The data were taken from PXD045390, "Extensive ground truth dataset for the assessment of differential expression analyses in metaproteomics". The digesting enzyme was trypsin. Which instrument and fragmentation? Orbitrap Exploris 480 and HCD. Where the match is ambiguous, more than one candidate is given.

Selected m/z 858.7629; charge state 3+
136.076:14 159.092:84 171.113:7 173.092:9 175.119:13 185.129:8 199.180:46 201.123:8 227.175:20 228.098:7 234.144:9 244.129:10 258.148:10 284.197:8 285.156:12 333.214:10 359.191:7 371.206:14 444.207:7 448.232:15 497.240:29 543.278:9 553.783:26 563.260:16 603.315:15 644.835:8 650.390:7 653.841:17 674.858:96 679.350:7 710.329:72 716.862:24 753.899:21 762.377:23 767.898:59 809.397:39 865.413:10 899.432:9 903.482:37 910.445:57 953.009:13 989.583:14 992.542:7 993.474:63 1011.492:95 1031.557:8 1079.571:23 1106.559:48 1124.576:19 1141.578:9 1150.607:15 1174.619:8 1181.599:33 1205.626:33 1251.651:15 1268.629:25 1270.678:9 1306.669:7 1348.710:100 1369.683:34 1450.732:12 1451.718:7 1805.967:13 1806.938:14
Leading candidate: TAAVQAHDAQIVTSGITTVFDC[Carbamidomethyl]LR
Assignment confidence: strong
Molecular formula: C110H180N32O37S | Backbone bonds with an ion: 17 of 23 | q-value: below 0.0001 | Neutral mass: 2573.267 Da | Residues the ladder does not order: T1-A2, V4-H7, D8-A9, C22-L23
Ions assigned:
y1 +R: 175.12
y3 +C[Carbamidomethyl]L: 448.23
y4 +D: 563.26
y5 +F: 710.33
y6 +V: 809.40
y7 +T: 910.45
y8 +T: 1011.49
y9 +I: 1124.58
y10 +G: 1181.60
y11 +S: 1268.63
y12 +T: 1369.68
b2 +TA: 173.09
b3 +A: 244.13
b7: 679.35
b9 +DA: 865.41
b10 +Q: 993.47
b10^2+: 497.24
b11 +I: 1106.56
b11^2+: 553.78
b12 +V: 1205.63
b12^2+: 603.32
b13 +T: 1306.67
b13^2+: 653.84
b15 +SG: 1450.73
y13-NH3: 1451.72
b13-H2O^2+: 644.84
b15-H2O^2+: 716.86
internal AV: 171.11
internal VT: 201.12
internal TSGI: 359.19